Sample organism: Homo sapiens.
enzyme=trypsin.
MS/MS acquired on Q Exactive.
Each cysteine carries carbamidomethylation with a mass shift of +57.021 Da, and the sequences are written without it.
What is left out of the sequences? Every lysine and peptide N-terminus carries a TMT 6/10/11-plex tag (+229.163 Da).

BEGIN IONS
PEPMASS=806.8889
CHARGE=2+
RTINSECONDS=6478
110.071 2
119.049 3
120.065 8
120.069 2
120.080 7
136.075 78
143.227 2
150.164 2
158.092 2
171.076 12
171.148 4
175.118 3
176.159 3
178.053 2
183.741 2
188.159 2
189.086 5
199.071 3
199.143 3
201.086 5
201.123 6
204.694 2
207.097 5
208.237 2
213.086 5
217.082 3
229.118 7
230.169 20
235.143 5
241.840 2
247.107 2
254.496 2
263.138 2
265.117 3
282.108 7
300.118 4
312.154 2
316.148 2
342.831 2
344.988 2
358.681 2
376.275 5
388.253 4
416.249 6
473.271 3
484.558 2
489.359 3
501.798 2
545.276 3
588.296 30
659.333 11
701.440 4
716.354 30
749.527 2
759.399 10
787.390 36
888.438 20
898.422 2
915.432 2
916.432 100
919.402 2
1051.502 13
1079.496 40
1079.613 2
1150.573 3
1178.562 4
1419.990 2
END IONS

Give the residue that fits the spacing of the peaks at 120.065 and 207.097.
The distance between the peaks is 87.032, which fits the residue mass of serine (S), 87.032.

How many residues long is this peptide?
Residue count: 13.

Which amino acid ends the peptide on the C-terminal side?
T (threonine).

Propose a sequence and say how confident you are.
WGDAGAEYVVEST, 99%

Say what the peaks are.
120.065,y1
136.075,imm Y
171.148,internal VV-28
189.086,y2-18
199.071,internal ES-18
199.143,internal VV
201.086,internal AE
201.123,internal VE-28
207.097,y2
217.082,internal ES
229.118,internal VE
230.169,intact tag
235.143,internal YV-28
263.138,internal YV
316.148,internal VES
388.253,a1
416.249,b1
473.271,b2
588.296,b3
659.333,b4
716.354,b5
759.399,a6
787.390,b6
888.438,a7
898.422,b7-18
916.432,b7
1051.502,a8
1079.496,b8
1150.573,a9
1178.562,b9

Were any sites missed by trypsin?
None present.